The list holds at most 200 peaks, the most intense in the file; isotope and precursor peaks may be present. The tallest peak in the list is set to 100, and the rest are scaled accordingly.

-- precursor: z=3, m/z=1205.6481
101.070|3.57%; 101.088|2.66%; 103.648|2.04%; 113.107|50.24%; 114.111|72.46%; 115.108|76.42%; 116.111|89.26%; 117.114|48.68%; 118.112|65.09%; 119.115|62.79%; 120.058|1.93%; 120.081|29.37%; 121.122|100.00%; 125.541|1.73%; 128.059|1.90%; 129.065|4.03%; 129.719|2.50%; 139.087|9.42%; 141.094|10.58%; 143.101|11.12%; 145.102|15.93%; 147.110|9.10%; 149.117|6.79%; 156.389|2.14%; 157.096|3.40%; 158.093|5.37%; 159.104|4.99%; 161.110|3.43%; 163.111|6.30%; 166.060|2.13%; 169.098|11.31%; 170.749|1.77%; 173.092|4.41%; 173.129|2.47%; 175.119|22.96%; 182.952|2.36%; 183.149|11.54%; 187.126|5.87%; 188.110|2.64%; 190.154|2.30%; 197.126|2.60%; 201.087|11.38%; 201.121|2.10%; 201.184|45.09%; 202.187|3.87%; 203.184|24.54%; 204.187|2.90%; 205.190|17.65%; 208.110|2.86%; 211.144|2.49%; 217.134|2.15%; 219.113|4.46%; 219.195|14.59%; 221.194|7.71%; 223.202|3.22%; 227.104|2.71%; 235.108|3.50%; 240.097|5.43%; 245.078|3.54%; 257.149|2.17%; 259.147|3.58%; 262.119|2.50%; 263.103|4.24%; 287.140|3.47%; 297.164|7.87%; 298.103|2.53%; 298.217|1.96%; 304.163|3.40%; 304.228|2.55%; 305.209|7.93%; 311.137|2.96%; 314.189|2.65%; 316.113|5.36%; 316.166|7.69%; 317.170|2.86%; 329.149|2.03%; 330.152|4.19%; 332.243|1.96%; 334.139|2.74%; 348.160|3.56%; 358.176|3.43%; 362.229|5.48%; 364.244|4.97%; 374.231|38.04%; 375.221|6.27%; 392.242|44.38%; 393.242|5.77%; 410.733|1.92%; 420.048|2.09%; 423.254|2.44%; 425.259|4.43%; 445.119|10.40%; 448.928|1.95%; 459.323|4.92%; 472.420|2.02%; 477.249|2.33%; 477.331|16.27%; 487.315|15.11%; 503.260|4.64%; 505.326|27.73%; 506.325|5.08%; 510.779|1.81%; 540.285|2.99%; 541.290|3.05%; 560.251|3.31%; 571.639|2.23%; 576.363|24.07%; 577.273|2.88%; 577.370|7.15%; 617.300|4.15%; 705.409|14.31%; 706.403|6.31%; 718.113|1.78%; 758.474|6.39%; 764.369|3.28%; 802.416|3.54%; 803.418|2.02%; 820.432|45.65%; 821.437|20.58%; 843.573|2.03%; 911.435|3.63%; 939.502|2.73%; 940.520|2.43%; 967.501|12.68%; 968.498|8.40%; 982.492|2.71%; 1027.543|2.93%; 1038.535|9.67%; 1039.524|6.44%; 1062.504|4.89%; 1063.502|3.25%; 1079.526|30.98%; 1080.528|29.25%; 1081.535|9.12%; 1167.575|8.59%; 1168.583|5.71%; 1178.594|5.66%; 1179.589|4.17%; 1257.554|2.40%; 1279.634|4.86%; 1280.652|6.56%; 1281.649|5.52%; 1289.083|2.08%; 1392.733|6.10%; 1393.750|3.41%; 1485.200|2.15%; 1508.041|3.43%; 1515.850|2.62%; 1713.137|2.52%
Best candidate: (itraq8)-SLAEDFAEQPIK(itraq8)DAVITVPAFFNQAER
Probability correct: 99%
Modifications: an iTRAQ 8-plex tag on the N-terminus and an iTRAQ 8-plex tag on K12; Share of listed intensity explained: 73%; Bonds covered: 19 of 26; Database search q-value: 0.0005; From protein: Hypoxia up-regulated protein 1 (Hyou1, Q63617); Precursor neutral mass: 3613.922 Da; Order not fixed by the main ion series: Q9-P10, I11-I16, Q24-A25
Peaks accounted for:
m/z 175.12: y1
m/z 304.16: y2
m/z 503.26: y4
m/z 617.30: y5
m/z 764.37: y6
m/z 911.44: y7
m/z 982.49: y8
m/z 1079.53: y9
m/z 1178.59: y10
m/z 1279.63: y11
m/z 392.24: b1
m/z 505.33: b2
m/z 576.36: b3
m/z 705.41: b4
m/z 820.43: b5
m/z 967.50: b6
m/z 1038.54: b7
m/z 1167.58: b8
m/z 1392.73: b10
m/z 158.09: y1-NH3
m/z 287.14: y2-NH3
m/z 358.18: y3-NH3
m/z 1062.50: y9-NH3
m/z 1280.65: y20-NH3 2+
m/z 487.32: b2-H2O
m/z 802.42: b5-H2O
m/z 364.24: a1
m/z 477.33: a2
m/z 939.50: a6
m/z 169.10: internal PA
m/z 173.09: internal AE-CO
m/z 173.13: internal TV-CO
m/z 183.15: internal PI-CO
m/z 197.13: internal VP
m/z 201.09: internal AE
m/z 201.12: internal TV
m/z 211.14: internal PI
m/z 219.11: internal FA
m/z 235.11: internal DF-CO
m/z 245.08: internal ED
m/z 262.12: internal FN
m/z 263.10: internal DF
m/z 298.10: internal AED-H2O
m/z 311.14: internal AEQ-H2O
m/z 316.11: internal AED
m/z 316.17: internal PAF
m/z 329.15: internal AEQ
m/z 334.14: internal DFA
m/z 348.16: internal FAE
m/z 577.27: internal PAFFN
m/z 758.47: internal PIK(itraq8)D
m/z 101.07: imm. Q
m/z 305.21: tag ion
m/z 113.11: reporter
m/z 114.11: reporter
m/z 115.11: reporter
m/z 116.11: reporter
m/z 117.11: reporter
m/z 118.11: reporter
m/z 119.12: reporter
m/z 121.12: reporter
m/z 317.17: internal PAF M+1
m/z 393.24: b1 M+1
m/z 506.33: b2 M+1
m/z 577.37: b3 M+1
m/z 706.40: b4 M+1
m/z 803.42: b5-H2O M+1
m/z 821.44: b5 M+1
m/z 940.52: a6 M+1
m/z 968.50: b6 M+1
m/z 1039.52: b7 M+1
m/z 1063.50: y9-NH3 M+1
m/z 1080.53: y9 M+1
m/z 1081.54: y9 M+2
m/z 1168.58: b8 M+1
m/z 1179.59: y10 M+1
m/z 1393.75: b10 M+1

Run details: Source species: Rattus rattus. Recorded for this sample: material: INS-1E insulinoma cells; strain: INS-1E. Cleavage enzyme: trypsin. Which instrument and fragmentation? LTQ Orbitrap Velos and HCD.